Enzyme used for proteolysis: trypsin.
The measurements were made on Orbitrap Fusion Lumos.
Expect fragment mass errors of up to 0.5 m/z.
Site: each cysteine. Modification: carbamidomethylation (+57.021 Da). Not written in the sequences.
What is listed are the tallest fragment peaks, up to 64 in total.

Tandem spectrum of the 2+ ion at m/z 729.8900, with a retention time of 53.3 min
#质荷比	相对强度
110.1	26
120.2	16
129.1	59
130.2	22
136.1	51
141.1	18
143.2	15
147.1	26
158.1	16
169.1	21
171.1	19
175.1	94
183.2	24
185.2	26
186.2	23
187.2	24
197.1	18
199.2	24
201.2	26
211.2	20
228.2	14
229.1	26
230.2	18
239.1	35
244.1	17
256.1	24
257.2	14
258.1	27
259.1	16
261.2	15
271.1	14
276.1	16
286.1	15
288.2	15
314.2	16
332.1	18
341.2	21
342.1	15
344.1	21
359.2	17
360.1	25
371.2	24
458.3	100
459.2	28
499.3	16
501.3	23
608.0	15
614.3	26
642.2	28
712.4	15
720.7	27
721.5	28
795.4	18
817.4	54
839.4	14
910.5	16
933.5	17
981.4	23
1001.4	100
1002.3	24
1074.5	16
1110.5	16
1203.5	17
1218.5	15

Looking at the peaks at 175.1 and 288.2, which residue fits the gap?
Gap 113.1: leucine or isoleucine (L/I), residue mass 113.1.

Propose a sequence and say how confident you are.
VRENE(me)PFDVALR
Confidence: 85%
Other candidates: none of these [15%]

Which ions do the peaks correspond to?
immonium F 120.2, y1-NH3 158.1, y1 175.1, a2 228.2, b2-NH3 239.1, b2 256.1, y2-NH3 271.1, y2 288.2, y3-H2O 341.2, y3 359.2, y4 458.3, y4 13C 459.2, b4 499.3, b8++ 501.3, a5 614.3, b5 642.2, y7 817.4, b8 1001.4, b8 13C 1002.3, y9 1074.5, y10 1203.5